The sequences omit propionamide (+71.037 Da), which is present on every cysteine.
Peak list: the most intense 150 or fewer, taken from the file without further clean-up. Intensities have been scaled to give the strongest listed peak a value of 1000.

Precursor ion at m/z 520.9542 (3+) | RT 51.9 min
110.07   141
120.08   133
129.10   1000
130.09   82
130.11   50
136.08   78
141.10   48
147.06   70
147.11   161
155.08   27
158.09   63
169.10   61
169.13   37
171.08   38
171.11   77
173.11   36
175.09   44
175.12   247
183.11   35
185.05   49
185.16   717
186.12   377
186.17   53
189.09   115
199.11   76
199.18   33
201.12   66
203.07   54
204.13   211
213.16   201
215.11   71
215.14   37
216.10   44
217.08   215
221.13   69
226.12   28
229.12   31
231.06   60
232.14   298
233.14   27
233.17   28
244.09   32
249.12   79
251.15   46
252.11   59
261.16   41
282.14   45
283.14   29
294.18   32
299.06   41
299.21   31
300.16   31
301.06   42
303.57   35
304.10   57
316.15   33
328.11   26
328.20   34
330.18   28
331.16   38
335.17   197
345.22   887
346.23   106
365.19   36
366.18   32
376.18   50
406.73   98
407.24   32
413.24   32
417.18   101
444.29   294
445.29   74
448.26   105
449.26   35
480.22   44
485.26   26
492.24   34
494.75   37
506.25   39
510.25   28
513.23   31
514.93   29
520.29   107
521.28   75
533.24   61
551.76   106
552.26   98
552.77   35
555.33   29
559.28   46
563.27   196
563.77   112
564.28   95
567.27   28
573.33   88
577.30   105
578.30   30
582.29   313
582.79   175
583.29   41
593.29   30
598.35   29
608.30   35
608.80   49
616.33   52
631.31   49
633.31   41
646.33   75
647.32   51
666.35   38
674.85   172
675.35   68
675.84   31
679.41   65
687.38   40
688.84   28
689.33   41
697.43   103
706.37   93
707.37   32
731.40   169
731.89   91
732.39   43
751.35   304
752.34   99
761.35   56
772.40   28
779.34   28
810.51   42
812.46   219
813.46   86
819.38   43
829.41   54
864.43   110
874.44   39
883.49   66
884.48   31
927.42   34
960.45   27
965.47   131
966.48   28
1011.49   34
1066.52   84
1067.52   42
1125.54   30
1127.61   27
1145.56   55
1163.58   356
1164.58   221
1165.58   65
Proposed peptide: VLGKPTTLCEIMGK
Match confidence: firm
Chemical formula: C68H121N17O20S2; Error: -0.5 ppm; Matched intensity: 46%; Protein: UDP-glucuronosyltransferase (MGC152010, A0A3Q1MKS1); Protein positions: 239-252; Measured neutral mass: 1559.841 Da; Order taken from the database: none
Peak assignments: y1-H2O 129.10, y1-NH3 130.09, y1-H2O isotope 130.11, y1 147.11, a2 185.16, y2-H2O 186.12, a2 isotope 186.17, y2 204.13, b2 213.16, PTT-H2O internal 282.14, LGK internal 299.21, PTT internal 300.16, y3 335.17, y6++ 376.18, LCE internal 417.18, y4 448.26, y5-H2O 559.28, y5 577.30, y5 isotope 578.30, y10++ 582.29, y10++ isotope 582.79, y10++ 2nd isotope 583.29, y11++ 646.33, y12++ 674.85, y12++ isotope 675.35, b7-H2O 679.41, b7 697.43, y13++ 731.40, y13++ isotope 731.89, y6 751.35, y6 isotope 752.34, b8 810.51, y7 864.43, y8 965.47, y9 1066.52, y9 isotope 1067.52, y10-H2O 1145.56, y10 1163.58, y10 isotope 1164.58, y10 2nd isotope 1165.58

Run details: Species: Bos taurus. The sample: strain: German Holstein; material: kidney cortex and medulla; medium: total mixed ration, 15% crude protein. Enzymatic digestion was performed using trypsin. Tandem mass spectra were obtained on Q Exactive HF.